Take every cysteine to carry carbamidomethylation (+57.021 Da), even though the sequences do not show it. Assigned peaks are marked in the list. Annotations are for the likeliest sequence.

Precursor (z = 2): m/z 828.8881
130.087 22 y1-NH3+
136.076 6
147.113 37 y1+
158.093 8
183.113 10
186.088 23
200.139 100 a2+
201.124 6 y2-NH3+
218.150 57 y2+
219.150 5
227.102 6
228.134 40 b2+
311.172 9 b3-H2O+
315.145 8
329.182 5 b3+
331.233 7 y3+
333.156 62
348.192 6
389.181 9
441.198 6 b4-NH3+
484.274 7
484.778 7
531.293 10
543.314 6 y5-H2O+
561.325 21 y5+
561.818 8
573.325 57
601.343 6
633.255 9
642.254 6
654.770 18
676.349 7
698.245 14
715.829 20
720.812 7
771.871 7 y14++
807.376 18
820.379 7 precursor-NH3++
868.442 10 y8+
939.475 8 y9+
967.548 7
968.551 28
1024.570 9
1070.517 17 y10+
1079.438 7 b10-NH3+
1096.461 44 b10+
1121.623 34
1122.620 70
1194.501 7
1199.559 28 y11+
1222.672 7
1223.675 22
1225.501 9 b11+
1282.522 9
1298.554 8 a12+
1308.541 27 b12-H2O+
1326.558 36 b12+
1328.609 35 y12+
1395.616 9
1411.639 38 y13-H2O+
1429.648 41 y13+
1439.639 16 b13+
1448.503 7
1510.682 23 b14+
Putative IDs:
  NLTEEMAGLDETIAK + a sodium ion in place of a proton (+21.982 Da) (site open) [good]

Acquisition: The specimen is from Mus musculus. The study examines homozygous knock-in mice carrying the myofibrillar myopathy-associated filamin C p.W2711X truncation to uncover mechanisms of sarcomeric lesion formation. Type I and type II fibers were laser-microdissected from soleus muscle of homozygous and wild-type mice and compared by label-free spectral-counting proteomics. The sample: material: soleus muscle fiber sarcoplasm, laser-microdissected; extract: tryptic digest. Enzyme: trypsin. Analysis was carried out on Q Exactive.